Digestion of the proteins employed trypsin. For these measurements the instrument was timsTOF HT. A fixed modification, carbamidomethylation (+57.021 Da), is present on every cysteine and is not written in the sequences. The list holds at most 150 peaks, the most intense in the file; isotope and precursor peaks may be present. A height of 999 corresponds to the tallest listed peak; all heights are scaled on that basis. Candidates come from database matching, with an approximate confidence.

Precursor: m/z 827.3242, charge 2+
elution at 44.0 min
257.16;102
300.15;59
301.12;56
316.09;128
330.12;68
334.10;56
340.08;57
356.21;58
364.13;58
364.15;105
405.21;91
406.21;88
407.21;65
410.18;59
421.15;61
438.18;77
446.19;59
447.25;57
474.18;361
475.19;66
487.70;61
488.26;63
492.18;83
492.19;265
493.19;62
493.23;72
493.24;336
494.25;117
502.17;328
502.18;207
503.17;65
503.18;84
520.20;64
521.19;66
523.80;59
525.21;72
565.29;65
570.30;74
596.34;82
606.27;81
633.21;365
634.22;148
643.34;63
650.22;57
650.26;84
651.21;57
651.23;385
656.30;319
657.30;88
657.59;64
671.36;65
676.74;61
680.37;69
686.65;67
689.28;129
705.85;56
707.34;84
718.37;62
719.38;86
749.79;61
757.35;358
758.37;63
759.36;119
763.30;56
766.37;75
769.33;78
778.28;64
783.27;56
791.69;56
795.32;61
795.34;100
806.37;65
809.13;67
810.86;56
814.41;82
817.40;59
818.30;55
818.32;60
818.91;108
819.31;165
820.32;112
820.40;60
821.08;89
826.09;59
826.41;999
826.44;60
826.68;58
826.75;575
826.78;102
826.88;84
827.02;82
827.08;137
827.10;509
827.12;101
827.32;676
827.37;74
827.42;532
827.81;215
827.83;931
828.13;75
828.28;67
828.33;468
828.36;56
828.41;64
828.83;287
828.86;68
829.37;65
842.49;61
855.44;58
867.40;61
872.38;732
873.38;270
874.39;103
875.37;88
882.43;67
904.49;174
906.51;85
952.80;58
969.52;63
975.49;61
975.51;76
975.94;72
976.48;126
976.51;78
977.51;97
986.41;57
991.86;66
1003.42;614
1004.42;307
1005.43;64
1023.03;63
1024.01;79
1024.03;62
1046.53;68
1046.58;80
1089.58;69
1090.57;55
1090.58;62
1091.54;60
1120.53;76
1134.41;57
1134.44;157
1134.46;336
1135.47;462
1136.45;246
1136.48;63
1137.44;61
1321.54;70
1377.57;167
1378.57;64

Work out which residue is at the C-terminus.
K = lysine.

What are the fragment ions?
y2-18 (257.16); b3-18 (316.09); b3 (334.10); y3 (406.21); a4 (492.19); a4 isotope (493.19); y4 (493.24); y4 isotope (494.25); b4-18 (502.18); b4 (520.20); b5-18 (633.21); b5-18 isotope (634.22); b5 (651.23); y5 (656.30); y11^2 (689.28); y6 (757.35); precursor-64^2 (795.32); precursor-18^2 (818.32); precursor^2 (827.32); y7 (872.38); y7 isotope (873.38); y8-17 (986.41); y8 (1003.42); y8 isotope (1004.42); y9 (1134.46); y9 isotope (1135.47); y11 (1377.57); y11 isotope (1378.57)

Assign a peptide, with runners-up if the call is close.
EM(ox)GWMMDTYSMQK (prob. 0.99)

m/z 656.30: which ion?
The ion at m/z 656.30 is y5, corresponding to the last 5 residues (YSMQK), charge 1+.

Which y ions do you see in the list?
y3, y4, y5, y6, y7, y8, y9 and y11.

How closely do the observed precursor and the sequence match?
The expected m/z is 827.3244, making the error -0.3 ppm.

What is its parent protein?
Glutamate dehydrogenase (NEF87_004432, A0ABY6HZ48), residues 153 to 165.